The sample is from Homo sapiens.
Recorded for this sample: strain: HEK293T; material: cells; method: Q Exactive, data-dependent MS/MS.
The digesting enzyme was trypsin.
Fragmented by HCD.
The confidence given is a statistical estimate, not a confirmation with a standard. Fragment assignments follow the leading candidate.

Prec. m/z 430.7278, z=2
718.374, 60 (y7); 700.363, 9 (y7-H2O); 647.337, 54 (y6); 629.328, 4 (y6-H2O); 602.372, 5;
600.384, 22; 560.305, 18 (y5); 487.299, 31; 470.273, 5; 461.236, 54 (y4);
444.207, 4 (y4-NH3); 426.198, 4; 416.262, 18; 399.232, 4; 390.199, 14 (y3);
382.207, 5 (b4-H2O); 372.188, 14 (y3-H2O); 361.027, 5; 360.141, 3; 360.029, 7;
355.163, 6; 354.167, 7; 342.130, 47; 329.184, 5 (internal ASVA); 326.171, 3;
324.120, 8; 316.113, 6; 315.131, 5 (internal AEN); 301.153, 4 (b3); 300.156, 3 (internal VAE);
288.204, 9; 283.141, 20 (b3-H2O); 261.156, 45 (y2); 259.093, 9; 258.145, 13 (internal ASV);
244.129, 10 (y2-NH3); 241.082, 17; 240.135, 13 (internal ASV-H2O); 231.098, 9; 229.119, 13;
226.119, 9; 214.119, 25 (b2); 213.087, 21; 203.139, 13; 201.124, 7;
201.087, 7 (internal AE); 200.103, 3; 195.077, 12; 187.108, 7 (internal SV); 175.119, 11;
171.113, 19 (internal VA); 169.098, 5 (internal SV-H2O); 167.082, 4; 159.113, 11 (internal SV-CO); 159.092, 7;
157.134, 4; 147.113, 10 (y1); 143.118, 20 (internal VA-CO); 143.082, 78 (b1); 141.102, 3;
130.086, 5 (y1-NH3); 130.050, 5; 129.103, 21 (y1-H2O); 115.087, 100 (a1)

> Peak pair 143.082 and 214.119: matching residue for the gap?
The match is alanine (A): gap 71.037, residue mass 71.037.

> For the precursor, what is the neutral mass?
859.441 Da, calculated as (m/z − 1.00728) × 2.

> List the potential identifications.
1. [+43.0058]-VASVAENK (confidence 99%)

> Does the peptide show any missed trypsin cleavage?
Count: 0.

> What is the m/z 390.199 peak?
m/z 390.199 corresponds to y3, i.e. the last 3 residues (ENK), charge 1+.